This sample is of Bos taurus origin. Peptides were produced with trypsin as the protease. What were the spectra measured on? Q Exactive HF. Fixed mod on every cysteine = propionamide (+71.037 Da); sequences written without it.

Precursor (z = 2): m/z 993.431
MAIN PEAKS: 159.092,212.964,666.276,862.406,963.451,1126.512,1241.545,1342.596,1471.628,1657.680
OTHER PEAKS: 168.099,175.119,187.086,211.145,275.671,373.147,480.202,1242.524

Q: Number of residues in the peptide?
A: The peptide is 16 residues long.

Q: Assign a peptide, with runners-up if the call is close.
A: AAWGEETDYTPVWCMR [99%]

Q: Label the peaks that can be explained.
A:
159.092: immonium W
175.119: y(1)
373.147: int WGE
480.202: y(3)
666.276: y(4)
862.406: y(6)
963.451: y(7)
1126.512: y(8)
1241.545: y(9)
1342.596: y(10)
1471.628: y(11)
1657.680: y(13)

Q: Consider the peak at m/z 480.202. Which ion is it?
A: m/z 480.202 represents y(3), namely the last 3 residues (CMR), charge 1+.

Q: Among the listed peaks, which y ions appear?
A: y1, y3, y4, y6, y7, y8, y9, y10, y11 and y13.